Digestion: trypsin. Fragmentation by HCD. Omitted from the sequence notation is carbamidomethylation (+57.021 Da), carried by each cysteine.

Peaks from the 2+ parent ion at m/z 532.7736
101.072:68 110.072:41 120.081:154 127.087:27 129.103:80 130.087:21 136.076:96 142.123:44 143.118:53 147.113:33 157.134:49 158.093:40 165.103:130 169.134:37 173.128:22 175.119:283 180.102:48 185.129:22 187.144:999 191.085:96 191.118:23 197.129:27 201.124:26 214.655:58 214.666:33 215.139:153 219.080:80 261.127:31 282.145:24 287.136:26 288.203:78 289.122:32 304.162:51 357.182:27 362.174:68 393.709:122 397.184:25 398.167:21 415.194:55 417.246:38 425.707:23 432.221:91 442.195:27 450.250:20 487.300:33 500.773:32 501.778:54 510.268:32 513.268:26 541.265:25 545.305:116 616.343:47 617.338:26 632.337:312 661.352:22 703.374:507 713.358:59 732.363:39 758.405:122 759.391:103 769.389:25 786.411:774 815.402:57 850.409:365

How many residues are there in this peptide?
9 residues in total.

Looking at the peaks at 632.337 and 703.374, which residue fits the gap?
Delta = 71.037; match: alanine (A) (residue mass 71.037).

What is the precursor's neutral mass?
Result 1063.533 Da; calc: (m/z − 1.00728) × 2.

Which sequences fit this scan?
TIM(ox)ASIQER (very high)

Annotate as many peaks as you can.
| m/z | ion |
|---|---|
| 101.07 | Q immonium |
| 158.09 | y1-NH3 |
| 173.13 | int(SI-CO) |
| 175.12 | y1 |
| 187.14 | a2 |
| 191.09 | int(M(ox)A-CO) |
| 197.13 | b2-H2O |
| 201.12 | int(SI) |
| 215.14 | b2 |
| 219.08 | int(M(ox)A) |
| 261.13 | int(IM(ox)) |
| 287.14 | y2-NH3 |
| 304.16 | y2 |
| 362.17 | b3 |
| 393.71 | y7-CH4SO^2 |
| 425.71 | y7^2 |
| 432.22 | y3 |
| 500.77 | precursor-CH4SO^2 |
| 545.31 | y4 |
| 632.34 | y5 |
| 703.37 | y6 |
| 786.41 | y7-CH4SO |
| 850.41 | y7 |

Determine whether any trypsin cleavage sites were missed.
None.

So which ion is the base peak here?
For m/z 187.144, the assignment is a2: the first 2 residues (TI), charge 1+, minus CO.

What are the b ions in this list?
b2 and b3.